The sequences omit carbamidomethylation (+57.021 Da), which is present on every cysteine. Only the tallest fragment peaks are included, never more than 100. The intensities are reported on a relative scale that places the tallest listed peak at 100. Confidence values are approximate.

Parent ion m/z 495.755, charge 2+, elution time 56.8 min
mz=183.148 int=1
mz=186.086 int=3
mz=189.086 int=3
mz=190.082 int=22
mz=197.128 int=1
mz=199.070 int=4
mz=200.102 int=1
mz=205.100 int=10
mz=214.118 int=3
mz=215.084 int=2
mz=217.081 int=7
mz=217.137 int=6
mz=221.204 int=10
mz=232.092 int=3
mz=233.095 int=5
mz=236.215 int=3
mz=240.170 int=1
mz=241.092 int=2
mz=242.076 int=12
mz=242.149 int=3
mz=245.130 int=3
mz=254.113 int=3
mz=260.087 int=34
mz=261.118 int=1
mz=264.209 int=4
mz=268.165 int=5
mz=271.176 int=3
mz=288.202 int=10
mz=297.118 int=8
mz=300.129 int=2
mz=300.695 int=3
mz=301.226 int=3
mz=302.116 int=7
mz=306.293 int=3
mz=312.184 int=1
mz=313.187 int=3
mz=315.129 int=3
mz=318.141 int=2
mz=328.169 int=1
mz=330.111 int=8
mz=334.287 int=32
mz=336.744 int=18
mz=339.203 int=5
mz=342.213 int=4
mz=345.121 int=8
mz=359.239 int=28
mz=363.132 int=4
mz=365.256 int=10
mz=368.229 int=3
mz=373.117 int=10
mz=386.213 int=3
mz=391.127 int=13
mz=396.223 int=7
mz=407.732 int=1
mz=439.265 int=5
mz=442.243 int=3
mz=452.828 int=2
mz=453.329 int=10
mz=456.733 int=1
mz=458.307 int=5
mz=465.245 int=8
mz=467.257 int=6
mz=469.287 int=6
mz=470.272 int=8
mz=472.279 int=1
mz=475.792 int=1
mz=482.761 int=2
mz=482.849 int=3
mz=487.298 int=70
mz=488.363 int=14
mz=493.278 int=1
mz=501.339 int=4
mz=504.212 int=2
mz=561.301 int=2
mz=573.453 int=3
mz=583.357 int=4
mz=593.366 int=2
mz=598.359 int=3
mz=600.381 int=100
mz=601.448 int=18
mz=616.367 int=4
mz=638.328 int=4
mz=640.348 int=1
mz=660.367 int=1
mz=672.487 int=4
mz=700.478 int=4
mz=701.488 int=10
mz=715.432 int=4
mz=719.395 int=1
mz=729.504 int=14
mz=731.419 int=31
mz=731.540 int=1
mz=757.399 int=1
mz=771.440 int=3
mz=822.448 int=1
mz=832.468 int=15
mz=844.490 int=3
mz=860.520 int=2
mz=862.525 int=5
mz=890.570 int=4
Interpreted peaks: 200.102 [internal QA], 205.100 [internal TM-CO], 215.084 [internal TM-H2O], 217.137 [internal ML-CO], 232.092 [a2], 233.095 [internal TM], 242.076 [b2-H2O], 242.149 [internal LQ], 245.130 [internal ML], 260.087 [b2], 271.176 [y2-NH3], 288.202 [y2], 300.695 [y5^2+], 313.187 [internal LQA], 342.213 [y3-NH3], 359.239 [y3], 363.132 [a3], 373.117 [b3-H2O], 391.127 [b3], 407.732 [y7-H2O^2+], 469.287 [y4-H2O], 470.272 [y4-NH3], 487.298 [y4], 504.212 [b4], 583.357 [y5-NH3], 600.381 [y5], 731.419 [y6], 832.468 [y7]
Best candidate: (+43.01)-DTMLQALR
Conf.: very strong, 99%
Modified residues: carbamylation on the N-terminus
Molecular formula: C40H71N13O14S
Calculated mass: 989.4964 Da
Taxon: Homo sapiens
Observed mass: 989.495 Da

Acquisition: Species sampled: Homo sapiens. The sample: strain: BT-474; material: cultured breast cancer cells; extract: full proteome, hydrophilic strong anion exchange fractionation; fraction: 5. Protease for the digest: trypsin. Note that fragmentation was by HCD.